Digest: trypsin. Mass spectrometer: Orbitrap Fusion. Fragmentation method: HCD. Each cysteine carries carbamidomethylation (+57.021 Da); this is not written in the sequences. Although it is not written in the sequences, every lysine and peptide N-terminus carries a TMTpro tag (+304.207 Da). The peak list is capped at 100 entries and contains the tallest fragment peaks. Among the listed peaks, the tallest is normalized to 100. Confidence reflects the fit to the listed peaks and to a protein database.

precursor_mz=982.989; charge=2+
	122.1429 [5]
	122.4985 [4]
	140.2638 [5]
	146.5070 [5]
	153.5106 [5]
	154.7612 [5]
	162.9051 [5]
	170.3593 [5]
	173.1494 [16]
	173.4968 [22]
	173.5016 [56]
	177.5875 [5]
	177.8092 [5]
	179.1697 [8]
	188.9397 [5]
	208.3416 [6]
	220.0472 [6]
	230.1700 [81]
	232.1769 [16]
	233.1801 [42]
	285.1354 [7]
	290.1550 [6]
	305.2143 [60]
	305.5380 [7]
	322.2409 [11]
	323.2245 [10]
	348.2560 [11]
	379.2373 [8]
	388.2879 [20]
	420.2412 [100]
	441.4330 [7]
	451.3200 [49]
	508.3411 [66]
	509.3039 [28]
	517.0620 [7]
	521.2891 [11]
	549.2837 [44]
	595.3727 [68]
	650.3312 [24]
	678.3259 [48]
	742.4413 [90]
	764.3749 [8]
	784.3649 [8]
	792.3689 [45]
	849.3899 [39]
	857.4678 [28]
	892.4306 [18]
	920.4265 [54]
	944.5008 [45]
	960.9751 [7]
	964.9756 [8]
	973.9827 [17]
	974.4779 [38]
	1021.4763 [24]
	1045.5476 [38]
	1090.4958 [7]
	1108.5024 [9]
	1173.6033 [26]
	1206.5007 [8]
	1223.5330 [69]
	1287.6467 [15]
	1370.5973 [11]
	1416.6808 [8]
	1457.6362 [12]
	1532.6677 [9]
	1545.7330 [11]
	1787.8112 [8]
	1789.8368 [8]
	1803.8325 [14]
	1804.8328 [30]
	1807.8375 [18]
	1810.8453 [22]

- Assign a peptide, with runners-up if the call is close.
  DEENGATSDFSGK
Match confidence: 99%

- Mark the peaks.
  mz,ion
305.2143,whole tag
420.2412,b(1)
451.3200,y(1)
508.3411,y(2)
521.2891,a(2)
549.2837,b(2)
595.3727,y(3)
650.3312,a(3)
678.3259,b(3)
742.4413,y(4)
764.3749,a(4)
792.3689,b(4)
849.3899,b(5)
857.4678,y(5)
892.4306,a(6)
920.4265,b(6)
944.5008,y(6)
973.9827,parent-H2O^2
974.4779,parent-NH3^2
1021.4763,b(7)
1045.5476,y(7)
1090.4958,b(8)-H2O
1108.5024,b(8)
1173.6033,y(9)
1206.5007,b(9)-NH3
1223.5330,b(9)
1287.6467,y(10)
1370.5973,b(10)
1416.6808,y(11)
1457.6362,b(11)
1545.7330,y(12)

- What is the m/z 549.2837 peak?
  It is b(2) at m/z 549.2837: the first 2 residues (DE), charge 1+.

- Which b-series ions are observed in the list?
  b1, b2, b3, b4, b5, b6, b7, b8, b9, b10 and b11.